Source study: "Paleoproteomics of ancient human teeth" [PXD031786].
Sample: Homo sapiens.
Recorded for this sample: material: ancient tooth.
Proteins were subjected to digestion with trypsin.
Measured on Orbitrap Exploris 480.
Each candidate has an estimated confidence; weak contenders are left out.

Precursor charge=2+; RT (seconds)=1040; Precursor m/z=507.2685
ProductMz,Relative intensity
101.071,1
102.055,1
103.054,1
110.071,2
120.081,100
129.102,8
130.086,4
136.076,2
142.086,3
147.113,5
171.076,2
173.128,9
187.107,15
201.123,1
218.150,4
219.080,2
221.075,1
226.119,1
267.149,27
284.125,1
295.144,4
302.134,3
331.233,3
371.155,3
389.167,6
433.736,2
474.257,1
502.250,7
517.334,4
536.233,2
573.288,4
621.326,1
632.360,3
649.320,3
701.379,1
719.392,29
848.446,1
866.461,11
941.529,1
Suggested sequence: FFSDK(cm)IAK 75%
Fragment ions:
* 120.08 = immonium F
* 129.10 = y1-18
* 130.09 = y1-17
* 147.11 = y1
* 201.12 = y2-17
* 218.15 = y2
* 267.15 = a2
* 295.14 = b2
* 302.13 = int. DK(cm)
* 331.23 = y3
* 371.16 = int. SDK(cm)-18
* 389.17 = int. SDK(cm)
* 433.74 = y7^2
* 502.25 = int. SDK(cm)I
* 517.33 = y4
* 536.23 = int. FSDK(cm)
* 632.36 = y5
* 701.38 = y6-18
* 719.39 = y6
* 848.45 = y7-18
* 866.46 = y7